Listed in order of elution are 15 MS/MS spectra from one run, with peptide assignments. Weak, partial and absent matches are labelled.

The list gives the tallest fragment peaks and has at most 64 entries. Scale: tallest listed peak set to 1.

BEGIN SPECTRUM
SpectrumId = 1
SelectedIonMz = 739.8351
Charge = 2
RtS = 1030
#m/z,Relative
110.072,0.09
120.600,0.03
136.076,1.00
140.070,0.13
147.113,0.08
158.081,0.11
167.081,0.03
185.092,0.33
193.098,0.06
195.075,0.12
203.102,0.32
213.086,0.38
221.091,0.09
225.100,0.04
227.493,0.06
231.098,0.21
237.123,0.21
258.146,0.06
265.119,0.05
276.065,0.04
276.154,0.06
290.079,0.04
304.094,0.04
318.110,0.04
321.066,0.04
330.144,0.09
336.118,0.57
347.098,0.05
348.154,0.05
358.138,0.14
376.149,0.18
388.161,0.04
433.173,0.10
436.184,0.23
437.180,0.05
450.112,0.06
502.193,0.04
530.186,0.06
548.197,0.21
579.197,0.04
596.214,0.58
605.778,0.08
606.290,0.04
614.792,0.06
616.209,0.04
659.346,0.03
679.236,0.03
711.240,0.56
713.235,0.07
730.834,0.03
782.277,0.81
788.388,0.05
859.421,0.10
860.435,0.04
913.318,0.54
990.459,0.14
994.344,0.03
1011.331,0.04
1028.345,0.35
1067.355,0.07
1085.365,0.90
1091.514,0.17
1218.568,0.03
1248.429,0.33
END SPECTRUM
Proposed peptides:
  YSHTMAEAVNEAR: 0.70
  another sequence or form: 0.30
Annotated peaks: 136.08 (imm(Y)) | 1091.51 (y10) | 990.46 (y9) | 859.42 (y8) | 110.07 (imm(H)) | 614.79 (y11^2) | 437.18 (b8-H2O^2) | 788.39 (y7) | 388.16 (b3) | 659.35 (y6) | 730.83 (precursor-H2O^2)

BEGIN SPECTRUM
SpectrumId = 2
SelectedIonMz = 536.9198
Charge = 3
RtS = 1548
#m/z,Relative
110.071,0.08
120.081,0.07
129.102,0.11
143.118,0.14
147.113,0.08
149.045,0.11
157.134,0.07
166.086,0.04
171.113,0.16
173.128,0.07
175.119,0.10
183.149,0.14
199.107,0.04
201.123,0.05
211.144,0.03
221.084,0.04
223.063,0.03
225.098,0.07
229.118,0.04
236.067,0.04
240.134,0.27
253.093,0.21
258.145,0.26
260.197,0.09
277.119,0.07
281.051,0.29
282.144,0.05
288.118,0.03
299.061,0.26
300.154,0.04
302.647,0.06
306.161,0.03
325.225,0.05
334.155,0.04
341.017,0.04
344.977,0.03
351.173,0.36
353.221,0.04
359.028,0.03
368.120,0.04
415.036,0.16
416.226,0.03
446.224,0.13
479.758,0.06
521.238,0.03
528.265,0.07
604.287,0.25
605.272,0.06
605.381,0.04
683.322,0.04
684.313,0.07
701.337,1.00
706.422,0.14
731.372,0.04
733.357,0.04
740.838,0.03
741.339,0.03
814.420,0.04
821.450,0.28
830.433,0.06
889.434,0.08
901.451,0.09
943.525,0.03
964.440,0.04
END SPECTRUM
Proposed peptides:
  PLTADFAEDKDVC[+57.0215]K: 0.35
  another sequence or form: 0.65
Annotated peaks: 183.15 (a2) | 129.10 (y1-H2O) | 147.11 (y1) | 120.08 (imm(F)) | 964.44 (y8) | 211.14 (b2) | 521.24 (y4)

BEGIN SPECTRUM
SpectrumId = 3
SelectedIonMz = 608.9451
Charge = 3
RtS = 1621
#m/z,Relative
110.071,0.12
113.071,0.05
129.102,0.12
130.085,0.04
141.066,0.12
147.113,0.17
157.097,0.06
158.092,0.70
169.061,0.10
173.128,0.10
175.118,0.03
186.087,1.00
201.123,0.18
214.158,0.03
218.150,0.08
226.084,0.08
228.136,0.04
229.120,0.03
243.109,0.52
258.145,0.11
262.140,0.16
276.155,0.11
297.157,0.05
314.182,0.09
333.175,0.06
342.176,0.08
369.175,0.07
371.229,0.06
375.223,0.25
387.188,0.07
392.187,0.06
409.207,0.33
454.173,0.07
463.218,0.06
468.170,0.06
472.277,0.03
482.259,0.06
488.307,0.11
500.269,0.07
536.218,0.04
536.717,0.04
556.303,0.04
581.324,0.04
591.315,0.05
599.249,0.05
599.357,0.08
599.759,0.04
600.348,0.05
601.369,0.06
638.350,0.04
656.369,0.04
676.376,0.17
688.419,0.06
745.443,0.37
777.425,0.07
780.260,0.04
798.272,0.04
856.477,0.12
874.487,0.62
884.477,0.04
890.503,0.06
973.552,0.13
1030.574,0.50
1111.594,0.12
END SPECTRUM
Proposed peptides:
  HN[-17.0265]NC[+57.0215]MASHLTPAVYAR: 0.15
  HNN[-17.0265]C[+57.0215]MASHLTPAVYAR: 0.15
  another sequence or form: 0.70
The peaks do not settle the modification site.
Annotated peaks (top candidate): 158.09 (y1-NH3) | 676.38 (y6) | 110.07 (imm(H)) | 777.43 (y7) | 392.19 (y3-NH3) | 468.17 (b8^2) | 890.50 (y8) | 780.26 (b7-H2O) | 798.27 (b7) | 175.12 (y1)

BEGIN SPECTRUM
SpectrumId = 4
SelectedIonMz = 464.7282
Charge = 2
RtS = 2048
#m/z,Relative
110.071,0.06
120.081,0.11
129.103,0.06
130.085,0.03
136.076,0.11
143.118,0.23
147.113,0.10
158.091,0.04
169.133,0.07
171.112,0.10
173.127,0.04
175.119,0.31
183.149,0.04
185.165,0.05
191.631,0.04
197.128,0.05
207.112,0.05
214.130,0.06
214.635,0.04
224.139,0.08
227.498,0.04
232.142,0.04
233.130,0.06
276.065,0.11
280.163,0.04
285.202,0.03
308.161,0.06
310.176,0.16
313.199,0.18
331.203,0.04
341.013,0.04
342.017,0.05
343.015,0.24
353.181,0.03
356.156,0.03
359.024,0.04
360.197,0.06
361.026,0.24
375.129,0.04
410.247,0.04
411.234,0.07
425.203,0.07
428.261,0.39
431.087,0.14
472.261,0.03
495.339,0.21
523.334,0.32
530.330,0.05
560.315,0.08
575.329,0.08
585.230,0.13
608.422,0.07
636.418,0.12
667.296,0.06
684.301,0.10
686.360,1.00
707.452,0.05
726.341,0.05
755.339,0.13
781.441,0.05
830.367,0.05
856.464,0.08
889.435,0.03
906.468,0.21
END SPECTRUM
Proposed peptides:
  NFDEILR and a sodium ion in place of a proton (+21.982 Da), position not fixed by the fragments: 0.25
  another sequence or form: 0.75
Annotated peaks: 175.12 (y1) | 120.08 (imm(F)) | 530.33 (y4) | 158.09 (y1-NH3)

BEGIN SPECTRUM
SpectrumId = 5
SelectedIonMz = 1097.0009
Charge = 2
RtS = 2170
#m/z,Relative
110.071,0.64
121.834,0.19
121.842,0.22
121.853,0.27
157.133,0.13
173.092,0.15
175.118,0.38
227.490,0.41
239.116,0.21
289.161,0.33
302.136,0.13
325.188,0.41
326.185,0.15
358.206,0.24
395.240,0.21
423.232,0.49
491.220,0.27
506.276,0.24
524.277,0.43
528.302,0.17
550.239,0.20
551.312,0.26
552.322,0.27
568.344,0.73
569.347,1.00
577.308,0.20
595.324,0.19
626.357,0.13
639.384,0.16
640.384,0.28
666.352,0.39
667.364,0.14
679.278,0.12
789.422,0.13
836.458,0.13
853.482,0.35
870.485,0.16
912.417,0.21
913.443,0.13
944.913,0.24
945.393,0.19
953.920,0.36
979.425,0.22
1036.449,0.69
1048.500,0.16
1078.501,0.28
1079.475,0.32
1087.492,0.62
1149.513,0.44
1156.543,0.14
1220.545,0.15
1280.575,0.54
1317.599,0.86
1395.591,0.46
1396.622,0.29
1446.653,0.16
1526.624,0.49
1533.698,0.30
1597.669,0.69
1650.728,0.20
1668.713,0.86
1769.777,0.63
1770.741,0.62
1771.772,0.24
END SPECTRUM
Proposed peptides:
  TAIHTAAMDMLGGSGVESQC[+57.0215]R isolated at M+1: 0.99
Modified residues: carbamidomethylation on C20
Elemental formula: C87H146N28O32S3
Matched intensity: 52%
Bond coverage: 14 of 20
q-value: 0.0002
Protein: Hydroxysteroid dehydrogenase-like protein 2 (HSDL2, A4FUZ6)
Location: 199-219
Protein's organism: Bos taurus
Order not fixed by the main ion series: T1-A2, G13-V16, S18-C20
Annotated peaks: 1668.71 (y16) | 1036.45 (y10) | 1597.67 (y15) | 110.07 (imm(H)) | 1769.78 (y17) | 1087.49 (precursor-H2O^2) | 1280.58 (y12) | 1526.62 (y14) | 423.23 (b4) | 1395.59 (y13) | 1149.51 (y11) | 524.28 (b5) | 666.35 (b7) | 175.12 (y1) | 953.92 (y18^2) | 1396.62 (b15-H2O) | 944.91 (y18-H2O^2) | 506.28 (b5-H2O) | 979.43 (y9) | 912.42 (b9) | 395.24 (a4) | 550.24 (y4) | 577.31 (b6-H2O) | 1650.73 (y16-H2O) | 595.32 (b6) | 945.39 (y18-NH3^2) | 173.09 (b2) | 1156.54 (b11) | 679.28 (y5)

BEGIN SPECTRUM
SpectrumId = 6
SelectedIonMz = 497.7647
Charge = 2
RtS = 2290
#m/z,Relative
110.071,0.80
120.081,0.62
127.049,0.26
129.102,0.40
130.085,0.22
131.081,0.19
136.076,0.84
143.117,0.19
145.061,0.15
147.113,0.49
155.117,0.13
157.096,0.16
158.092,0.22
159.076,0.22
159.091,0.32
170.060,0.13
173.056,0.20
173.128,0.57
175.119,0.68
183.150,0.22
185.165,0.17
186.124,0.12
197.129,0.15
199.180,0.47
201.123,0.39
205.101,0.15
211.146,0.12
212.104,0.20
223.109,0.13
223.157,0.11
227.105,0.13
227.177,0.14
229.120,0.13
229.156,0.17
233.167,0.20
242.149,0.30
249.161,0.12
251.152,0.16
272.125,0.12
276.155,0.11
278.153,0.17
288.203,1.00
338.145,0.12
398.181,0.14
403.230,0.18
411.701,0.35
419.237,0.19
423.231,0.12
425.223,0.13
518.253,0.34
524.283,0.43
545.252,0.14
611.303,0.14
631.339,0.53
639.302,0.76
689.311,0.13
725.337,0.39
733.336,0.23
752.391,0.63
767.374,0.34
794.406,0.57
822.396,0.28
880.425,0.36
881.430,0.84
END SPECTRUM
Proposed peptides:
  LSYLN[+0.9840]DLR: 0.99
Modified residues: deamidation on N5
Elemental formula: C44H71N11O15
Matched intensity: 33%
Bond coverage: 7 of 7
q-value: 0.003
Protein: Desmocollin-2 (DSC2, P33545)
Location: 585-592
Protein's organism: Bos taurus
Order not fixed by the main ion series: none
Annotated peaks: 288.20 (y2) | 136.08 (imm(Y)) | 881.43 (y7) | 175.12 (y1) | 794.41 (y6) | 173.13 (a2) | 631.34 (y5) | 201.12 (b2) | 518.25 (y4) | 158.09 (y1-NH3) | 403.23 (y3) | 689.31 (b6-H2O)

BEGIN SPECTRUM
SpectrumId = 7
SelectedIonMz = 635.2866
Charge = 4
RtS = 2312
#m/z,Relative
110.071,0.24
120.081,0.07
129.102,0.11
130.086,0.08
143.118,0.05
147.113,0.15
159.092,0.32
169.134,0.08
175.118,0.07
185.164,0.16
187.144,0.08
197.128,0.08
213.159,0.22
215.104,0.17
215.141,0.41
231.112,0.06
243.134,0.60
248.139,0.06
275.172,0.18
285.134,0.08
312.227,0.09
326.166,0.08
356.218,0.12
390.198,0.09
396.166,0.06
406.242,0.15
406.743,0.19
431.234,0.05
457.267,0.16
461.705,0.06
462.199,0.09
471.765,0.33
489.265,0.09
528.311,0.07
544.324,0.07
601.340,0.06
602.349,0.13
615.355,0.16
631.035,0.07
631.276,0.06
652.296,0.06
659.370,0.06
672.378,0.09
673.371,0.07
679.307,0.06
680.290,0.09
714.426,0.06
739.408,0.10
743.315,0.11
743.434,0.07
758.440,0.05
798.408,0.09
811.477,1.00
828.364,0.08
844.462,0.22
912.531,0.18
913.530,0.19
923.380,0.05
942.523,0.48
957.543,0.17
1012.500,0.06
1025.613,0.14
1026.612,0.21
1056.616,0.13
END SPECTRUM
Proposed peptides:
  QFHFHWGIT[-18.0106]DDC[+57.0215]GSEHLVDGAK: 0.15
  QFHFHWGITD[-18.0106]DC[+57.0215]GSEHLVDGAK: 0.10
  QFHFHWGITDD[-18.0106]C[+57.0215]GSEHLVDGAK: 0.10
  another sequence or form: 0.65
The peaks do not settle the modification site.
Annotated peaks (top candidate): 159.09 (imm(W)) | 110.07 (imm(H)) | 275.17 (y3) | 147.11 (y1) | 602.35 (y6) | 129.10 (y1-H2O) | 743.32 (y14^2) | 739.41 (y7) | 462.20 (b7-NH3^2) | 680.29 (b5-NH3) | 390.20 (y4) | 489.27 (y5) | 828.36 (y16^2) | 130.09 (y1-NH3) | 120.08 (imm(F)) | 631.04 (precursor-NH3^4) | 248.14 (a2) | 396.17 (b3-NH3) | 1012.50 (y10) | 461.71 (b7-H2O^2) | 679.31 (b5-H2O)

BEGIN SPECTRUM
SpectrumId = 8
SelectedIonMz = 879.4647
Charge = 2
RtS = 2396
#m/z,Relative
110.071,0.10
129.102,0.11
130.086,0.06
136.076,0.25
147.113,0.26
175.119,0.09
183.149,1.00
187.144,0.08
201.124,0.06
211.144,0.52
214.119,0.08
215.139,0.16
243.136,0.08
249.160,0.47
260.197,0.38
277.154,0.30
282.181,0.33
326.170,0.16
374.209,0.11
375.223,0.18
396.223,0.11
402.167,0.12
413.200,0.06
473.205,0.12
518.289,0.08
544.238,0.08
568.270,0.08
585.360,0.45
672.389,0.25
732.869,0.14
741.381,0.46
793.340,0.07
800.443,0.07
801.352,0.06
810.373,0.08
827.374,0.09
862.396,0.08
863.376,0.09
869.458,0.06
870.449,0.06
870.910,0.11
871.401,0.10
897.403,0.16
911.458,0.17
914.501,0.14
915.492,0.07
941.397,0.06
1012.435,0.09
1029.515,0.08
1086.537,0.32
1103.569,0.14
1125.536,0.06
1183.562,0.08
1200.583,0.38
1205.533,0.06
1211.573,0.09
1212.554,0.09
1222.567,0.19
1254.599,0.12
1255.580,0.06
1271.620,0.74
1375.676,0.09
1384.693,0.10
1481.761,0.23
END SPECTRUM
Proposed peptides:
  LYPIANGN[+0.9840]NQSPIDIK: 0.70
  LYPIANGNN[+0.9840]QSPIDIK: 0.20
The peaks do not settle the modification site.
Annotated peaks (top candidate): 183.15 (PI-CO internal) | 1271.62 (y12) | 211.14 (PI internal) | 249.16 (a2) | 741.38 (y14^2) | 585.36 (y5) | 1200.58 (y11) | 260.20 (y2) | 282.18 (PIA internal) | 277.15 (b2) | 147.11 (y1) | 136.08 (imm(Y)) | 672.39 (y6) | 1481.76 (y14) | 375.22 (y3) | 326.17 (PID internal) | 732.87 (y14-NH3^2) | 914.50 (y8) | 1254.60 (y12-NH3) | 129.10 (y1-H2O) | 374.21 (b3) | 396.22 (PIAN internal) | 1384.69 (y13) | 568.27 (PIANGN[+0.9840] internal) | 1029.52 (y9) | 1183.56 (y11-NH3) | 800.44 (y7) | 130.09 (y1-NH3) | 413.20 (SPID internal) | 870.45 (precursor-H2O^2)

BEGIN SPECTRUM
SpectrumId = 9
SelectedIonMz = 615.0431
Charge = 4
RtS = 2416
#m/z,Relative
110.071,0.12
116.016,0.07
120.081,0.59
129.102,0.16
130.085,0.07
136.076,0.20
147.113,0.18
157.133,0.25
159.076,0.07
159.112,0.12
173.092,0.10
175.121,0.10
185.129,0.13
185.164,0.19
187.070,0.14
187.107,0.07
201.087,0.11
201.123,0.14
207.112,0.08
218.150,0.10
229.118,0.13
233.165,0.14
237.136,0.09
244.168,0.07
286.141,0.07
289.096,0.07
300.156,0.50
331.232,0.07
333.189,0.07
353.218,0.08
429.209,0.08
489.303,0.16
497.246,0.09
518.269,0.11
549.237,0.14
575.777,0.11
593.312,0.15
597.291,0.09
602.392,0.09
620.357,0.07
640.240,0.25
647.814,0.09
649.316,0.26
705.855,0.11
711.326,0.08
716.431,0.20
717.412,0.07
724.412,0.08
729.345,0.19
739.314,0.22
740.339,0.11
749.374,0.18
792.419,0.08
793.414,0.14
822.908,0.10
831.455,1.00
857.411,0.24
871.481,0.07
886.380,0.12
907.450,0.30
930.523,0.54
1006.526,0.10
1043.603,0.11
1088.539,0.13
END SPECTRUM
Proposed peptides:
  HVGEGC[+57.0215]VFIYC[+57.0215]QVGEKPYWK isolated at M+1: 0.99
Modified residues: carbamidomethylation on C6 and carbamidomethylation on C11
Elemental formula: C113H162N28O30S2
Matched intensity: 29%
Bond coverage: 11 of 19
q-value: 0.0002
Order not fixed by the main ion series: H1-V2, G3-C6, C11-Q12, G14-K16, P17-Y18
Annotated peaks: 120.08 (imm(F)) | 907.45 (y7) | 640.24 (b6) | 739.31 (b7) | 136.08 (imm(Y)) | 729.35 (y11^2) | 147.11 (y1) | 129.10 (y1-H2O) | 593.31 (y4) | 110.07 (imm(H)) | 886.38 (b8) | 1006.53 (y8) | 237.14 (b2) | 647.81 (y10^2) | 130.09 (y1-NH3) | 333.19 (y2)

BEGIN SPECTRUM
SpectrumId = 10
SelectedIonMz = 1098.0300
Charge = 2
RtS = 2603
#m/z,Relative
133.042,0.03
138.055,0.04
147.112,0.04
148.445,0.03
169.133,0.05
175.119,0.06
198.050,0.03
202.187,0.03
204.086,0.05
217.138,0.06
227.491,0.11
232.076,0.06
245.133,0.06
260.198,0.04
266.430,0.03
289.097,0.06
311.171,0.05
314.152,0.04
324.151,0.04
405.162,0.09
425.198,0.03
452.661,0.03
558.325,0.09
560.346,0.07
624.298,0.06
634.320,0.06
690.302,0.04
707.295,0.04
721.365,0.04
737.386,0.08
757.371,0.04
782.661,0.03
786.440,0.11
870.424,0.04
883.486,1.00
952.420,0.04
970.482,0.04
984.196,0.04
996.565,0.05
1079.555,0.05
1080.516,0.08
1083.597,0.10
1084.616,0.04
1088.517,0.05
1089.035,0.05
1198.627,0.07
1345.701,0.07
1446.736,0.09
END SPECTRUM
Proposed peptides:
  LMC[+57.0215]AGSQTFDSLPPETQALK isolated at M+1: 0.98
Modified residues: carbamidomethylation on C3
Elemental formula: C94H152N24O32S2
Matched intensity: 62%
Bond coverage: 12 of 19
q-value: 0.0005
Protein: Elongation factor-like GTPase 1 (EFL1, A0AAA9TE99)
Location: 377-396
Protein's organism: Bos taurus
Order not fixed by the main ion series: L1-M2, A4-Q7, P14-E15, T16-A18
Annotated peaks: 883.49 (y8) | 786.44 (y7) | 1083.60 (y10) | 1446.74 (y13) | 405.16 (b3) | 560.35 (y5) | 1345.70 (y12) | 1198.63 (y11) | 217.14 (a2) | 232.08 (C[+57.0215]A internal) | 245.13 (b2) | 289.10 (C[+57.0215]AG internal) | 624.30 (PPETQA internal) | 1089.04 (precursor-NH3^2) | 1088.52 (precursor-H2O^2) | 996.57 (y9) | 147.11 (y1) | 260.20 (y2) | 133.04 (imm(C(cam)))

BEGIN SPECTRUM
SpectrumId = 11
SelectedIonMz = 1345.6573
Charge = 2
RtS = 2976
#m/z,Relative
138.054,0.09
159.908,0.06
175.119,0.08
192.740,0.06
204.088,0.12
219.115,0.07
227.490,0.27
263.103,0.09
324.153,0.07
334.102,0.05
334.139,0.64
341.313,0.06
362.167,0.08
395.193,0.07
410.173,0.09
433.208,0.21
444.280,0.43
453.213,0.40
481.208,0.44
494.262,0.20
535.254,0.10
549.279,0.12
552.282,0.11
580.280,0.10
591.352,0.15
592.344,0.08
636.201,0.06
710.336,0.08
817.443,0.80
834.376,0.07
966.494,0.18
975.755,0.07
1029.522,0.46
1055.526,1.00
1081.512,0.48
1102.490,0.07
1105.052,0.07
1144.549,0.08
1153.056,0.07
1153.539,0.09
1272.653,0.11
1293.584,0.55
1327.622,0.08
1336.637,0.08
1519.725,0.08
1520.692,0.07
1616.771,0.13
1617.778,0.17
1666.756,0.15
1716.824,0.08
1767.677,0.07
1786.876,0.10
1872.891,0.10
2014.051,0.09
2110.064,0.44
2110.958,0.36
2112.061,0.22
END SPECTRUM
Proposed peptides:
  AFDFVPPEAVSEQKDPDPEFPTVK isolated at M+1: 0.99
Modified residues: none
Elemental formula: C124H181N27O40
Matched intensity: 60%
Bond coverage: 12 of 23
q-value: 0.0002
Protein: PGM2 protein (PGM2, A6QQ11)
Location: 284-307
Protein's organism: Bos taurus
Order not fixed by the main ion series: A1-F2, P6-E8, A9-V10, S11-Q13, P16-D17, P18-E19, P21-K24
Annotated peaks: 1055.53 (y19^2) | 817.44 (y7) | 334.14 (b3) | 1029.52 (y9) | 2110.06 (y19) | 481.21 (b4) | 444.28 (y4) | 453.21 (a4) | 494.26 (PPEAV internal) | 1617.78 (y14 iso1) | 591.35 (y5) | 1616.77 (y14) | 1272.65 (y11) | 552.28 (a5) | 580.28 (b5) | 1786.88 (y16) | 1872.89 (b17) | 263.10 (FD internal) | 410.17 (FDF internal) | 1336.64 (precursor-NH3^2) | 1144.55 (y10) | 324.15 (PPE internal) | 395.19 (PPEA internal) | 1105.05 (y20^2) | 219.12 (b2)

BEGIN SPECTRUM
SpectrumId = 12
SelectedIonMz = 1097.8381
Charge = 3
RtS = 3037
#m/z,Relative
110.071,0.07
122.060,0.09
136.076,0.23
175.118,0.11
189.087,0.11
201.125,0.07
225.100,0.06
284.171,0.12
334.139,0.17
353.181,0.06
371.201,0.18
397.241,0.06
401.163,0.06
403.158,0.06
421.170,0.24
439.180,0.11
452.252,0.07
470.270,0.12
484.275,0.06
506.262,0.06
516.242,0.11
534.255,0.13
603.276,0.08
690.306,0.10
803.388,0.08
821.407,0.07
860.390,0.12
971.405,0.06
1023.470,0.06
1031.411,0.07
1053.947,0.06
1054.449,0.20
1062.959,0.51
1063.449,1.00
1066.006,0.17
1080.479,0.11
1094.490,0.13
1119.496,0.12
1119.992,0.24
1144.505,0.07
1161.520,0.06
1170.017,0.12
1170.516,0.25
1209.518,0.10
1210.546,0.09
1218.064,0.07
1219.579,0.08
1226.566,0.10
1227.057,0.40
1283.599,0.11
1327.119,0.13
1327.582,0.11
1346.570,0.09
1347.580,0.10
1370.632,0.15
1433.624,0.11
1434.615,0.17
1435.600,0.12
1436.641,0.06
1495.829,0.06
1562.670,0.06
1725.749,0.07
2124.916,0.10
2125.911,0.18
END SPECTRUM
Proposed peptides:
  STYSLSSILTLPSSEYQ[+0.9840]SHDAYTC[+57.0215]EVSHK: 0.95
Modified residues: deamidation on Q17 and carbamidomethylation on C24
Elemental formula: C142H215N35O53S
Matched intensity: 65%
Bond coverage: 21 of 28
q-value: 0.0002
Order not fixed by the main ion series: S1-T2, Y3-S4, P12-S13, S14-E15, T23-E25, H28-K29
Annotated peaks: 1063.45 (y18^2) | 1227.06 (y21^2) | 1170.52 (y20^2) | 421.17 (b4-H2O) | 1119.99 (y19^2) | 136.08 (imm(Y)) | 1054.45 (y18-H2O^2) | 2125.91 (y18) | 371.20 (y3) | 1434.62 (y12 iso1) | 334.14 (b3-H2O) | 1370.63 (y24^2) | 1327.12 (y23^2) | 534.26 (b5-H2O) | 1094.49 (y9) | 860.39 (y7) | 284.17 (y2) | 470.27 (y4) | 439.18 (b4) | 189.09 (b2) | 1433.62 (y12) | 1283.60 (y22^2) | 1209.52 (y10) | 1347.58 (y11 iso1) | 1346.57 (y11) | 821.41 (b8-H2O) | 1218.06 (y21-H2O^2) | 1725.75 (y14) | 201.13 (SL internal) | 110.07 (imm(H)) | 1023.47 (y8) | 1562.67 (y13) | 225.10 (SH internal) | 1161.52 (y20-H2O^2) | 971.41 (y16^2)

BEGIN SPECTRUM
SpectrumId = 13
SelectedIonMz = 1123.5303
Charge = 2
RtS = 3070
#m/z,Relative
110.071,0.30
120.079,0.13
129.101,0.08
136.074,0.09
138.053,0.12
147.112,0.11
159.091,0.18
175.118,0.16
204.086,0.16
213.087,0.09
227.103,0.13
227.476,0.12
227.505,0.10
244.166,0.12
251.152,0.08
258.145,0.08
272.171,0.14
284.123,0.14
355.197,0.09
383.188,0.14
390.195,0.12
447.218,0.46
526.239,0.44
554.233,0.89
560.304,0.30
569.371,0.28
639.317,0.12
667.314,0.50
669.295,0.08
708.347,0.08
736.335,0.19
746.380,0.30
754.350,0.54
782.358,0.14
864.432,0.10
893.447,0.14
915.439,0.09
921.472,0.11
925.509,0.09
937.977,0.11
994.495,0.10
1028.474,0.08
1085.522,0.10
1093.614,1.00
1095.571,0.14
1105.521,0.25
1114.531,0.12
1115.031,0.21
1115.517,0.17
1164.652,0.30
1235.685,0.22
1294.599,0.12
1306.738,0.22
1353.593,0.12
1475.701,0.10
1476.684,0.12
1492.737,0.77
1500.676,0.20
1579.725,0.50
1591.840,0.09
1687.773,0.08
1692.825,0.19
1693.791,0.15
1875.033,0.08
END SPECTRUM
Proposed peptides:
  [+26.0157]-EGFGHLSPTGNTEFWLGNEK: 0.80
  another sequence or form: 0.20
Annotated peaks: 554.23 (b5) | 754.35 (b7) | 667.31 (b6) | 1579.73 (y14) | 447.22 (y4) | 526.24 (a5) | 560.30 (y5) | 110.07 (imm(H)) | 746.38 (y6) | 1105.52 (b11-H2O) | 1115.03 (precursor-NH3^2) | 1500.68 (b14) | 1692.83 (y15) | 736.34 (b7-H2O) | 159.09 (imm(W)) | 893.45 (y7) | 120.08 (imm(F)) | 1353.59 (b13) | 639.32 (a6) | 1294.60 (y11) | 1114.53 (precursor-H2O^2) | 390.20 (y3) | 147.11 (y1) | 1475.70 (y13-NH3) | 213.09 (b2) | 915.44 (y16^2) | 129.10 (y1-H2O) | 258.15 (y2-H2O)

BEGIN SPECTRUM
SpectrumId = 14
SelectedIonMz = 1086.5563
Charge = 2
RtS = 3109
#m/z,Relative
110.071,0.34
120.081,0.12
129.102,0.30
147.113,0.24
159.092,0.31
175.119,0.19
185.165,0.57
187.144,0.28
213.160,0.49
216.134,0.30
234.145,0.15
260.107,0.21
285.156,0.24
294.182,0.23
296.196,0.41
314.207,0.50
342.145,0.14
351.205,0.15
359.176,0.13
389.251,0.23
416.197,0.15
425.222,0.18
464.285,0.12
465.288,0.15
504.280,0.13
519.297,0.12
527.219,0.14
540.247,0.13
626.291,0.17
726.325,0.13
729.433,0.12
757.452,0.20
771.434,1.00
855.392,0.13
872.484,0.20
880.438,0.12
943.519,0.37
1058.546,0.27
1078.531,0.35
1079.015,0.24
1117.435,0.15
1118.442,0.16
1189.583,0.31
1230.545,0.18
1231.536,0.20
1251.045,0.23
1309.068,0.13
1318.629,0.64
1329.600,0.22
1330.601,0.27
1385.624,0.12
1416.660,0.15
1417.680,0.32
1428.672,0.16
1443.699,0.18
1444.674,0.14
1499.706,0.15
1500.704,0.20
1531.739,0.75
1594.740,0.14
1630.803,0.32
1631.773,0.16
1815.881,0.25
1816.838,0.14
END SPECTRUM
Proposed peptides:
  AVDDLN[+0.9840]LHSYSNLPIWVSK: 0.20
  AVDDLNLHSYSN[+0.9840]LPIWVSK: 0.20
  AVDDLNLHSYSNLPIWVSK isolated at M+1: 0.05
  another sequence or form: 0.55
Either deamidation, or the instrument picked a heavier isotope.
Annotated peaks (top candidate): 110.07 (imm(H)) | 159.09 (imm(W)) | 216.13 (y2-H2O) | 129.10 (y1-H2O) | 1330.60 (b12) | 147.11 (y1) | 1443.70 (b13) | 234.15 (y2) | 729.43 (y6) | 519.30 (y4)

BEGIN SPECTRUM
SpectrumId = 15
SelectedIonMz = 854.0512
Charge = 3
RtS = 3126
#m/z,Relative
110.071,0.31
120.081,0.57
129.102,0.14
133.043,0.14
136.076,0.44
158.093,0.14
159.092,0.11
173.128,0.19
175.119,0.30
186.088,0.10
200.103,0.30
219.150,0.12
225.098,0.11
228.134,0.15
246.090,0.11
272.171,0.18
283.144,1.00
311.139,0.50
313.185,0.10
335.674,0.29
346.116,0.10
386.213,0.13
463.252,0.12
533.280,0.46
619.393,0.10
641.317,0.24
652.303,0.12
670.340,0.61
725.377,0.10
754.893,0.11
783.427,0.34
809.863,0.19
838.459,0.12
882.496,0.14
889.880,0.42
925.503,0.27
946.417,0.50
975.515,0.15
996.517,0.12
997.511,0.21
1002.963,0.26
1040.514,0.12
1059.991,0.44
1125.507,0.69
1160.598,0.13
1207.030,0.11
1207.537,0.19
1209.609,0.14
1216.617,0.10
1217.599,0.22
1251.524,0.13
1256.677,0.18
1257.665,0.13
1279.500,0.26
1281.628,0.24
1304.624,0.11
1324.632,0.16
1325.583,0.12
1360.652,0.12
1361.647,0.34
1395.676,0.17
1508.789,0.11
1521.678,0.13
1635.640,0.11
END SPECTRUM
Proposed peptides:
  FYMNLLC[+57.0215]GEEPGSDAALHFNPR + a sodium ion in place of a proton (+21.982 Da) (site open): 0.90
Protein: Galectin (LGALS7B, A0AAA9SYC9)
Location: 96-117
Protein's organism: Bos taurus
Annotated peaks: 283.14 (a2) | 1125.51 (y20^2) | 670.34 (y5) | 120.08 (imm(F)) | 311.14 (b2) | 946.42 (y17^2) | 533.28 (y4) | 136.08 (imm(Y)) | 1059.99 (y19^2) | 889.88 (y16^2) | 783.43 (y6) | 110.07 (imm(H)) | 175.12 (y1) | 335.67 (y5^2) | 925.50 (y8) | 1002.96 (y18^2) | 1279.50 (b10) | 641.32 (y12^2) | 1281.63 (y12) | 809.86 (y15^2) | 1207.54 (y21^2 iso1) | 272.17 (y2) | 228.13 (NL internal) | 133.04 (imm(C(cam))) | 158.09 (y1-NH3) | 386.21 (y3) | 463.25 (y8^2) | 1040.51 (y9) | 1207.03 (y21^2) | 1635.64 (b14) | 246.09 (MN internal)

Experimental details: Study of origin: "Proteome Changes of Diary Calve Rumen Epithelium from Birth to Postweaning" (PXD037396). Sampled organism(s): Bos taurus. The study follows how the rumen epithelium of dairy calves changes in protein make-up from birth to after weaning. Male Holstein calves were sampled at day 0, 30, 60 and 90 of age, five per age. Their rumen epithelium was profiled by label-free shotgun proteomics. Experimental condition: strain: Holstein; material: rumen epithelium. The protease here was trypsin. Which instrument and fragmentation? Q Exactive HF and HCD.